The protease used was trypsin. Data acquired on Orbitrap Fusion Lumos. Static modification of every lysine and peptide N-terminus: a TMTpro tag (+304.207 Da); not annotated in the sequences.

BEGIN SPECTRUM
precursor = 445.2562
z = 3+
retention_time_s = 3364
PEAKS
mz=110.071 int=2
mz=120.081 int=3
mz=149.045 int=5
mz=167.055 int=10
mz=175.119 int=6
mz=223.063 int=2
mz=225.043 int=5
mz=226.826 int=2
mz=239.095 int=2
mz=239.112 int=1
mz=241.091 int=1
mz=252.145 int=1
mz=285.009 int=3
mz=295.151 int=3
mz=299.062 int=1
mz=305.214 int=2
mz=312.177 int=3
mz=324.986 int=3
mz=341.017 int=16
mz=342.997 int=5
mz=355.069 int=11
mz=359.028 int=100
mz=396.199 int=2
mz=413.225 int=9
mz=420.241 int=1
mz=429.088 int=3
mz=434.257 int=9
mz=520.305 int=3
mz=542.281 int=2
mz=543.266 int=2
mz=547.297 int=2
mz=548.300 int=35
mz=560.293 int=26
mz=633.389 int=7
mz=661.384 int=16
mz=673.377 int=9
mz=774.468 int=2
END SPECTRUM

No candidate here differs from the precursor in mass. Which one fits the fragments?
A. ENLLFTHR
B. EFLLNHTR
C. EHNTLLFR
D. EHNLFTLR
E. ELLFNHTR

A.

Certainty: almost certain
Assignments: imm. H (110.071); imm. F (120.081); y(1) (175.119); internal-TH (239.112); y(2)-17 (295.151); tag ion (305.214); y(2) (312.177); y(3)-17 (396.199); y(3) (413.225); b(1) (434.257); a(2) (520.305); y(4)-18 (542.281); y(4)-17 (543.266); b(2) (548.300); y(4) (560.293); a(3) (633.389); b(3) (661.384); y(5) (673.377); b(4) (774.468)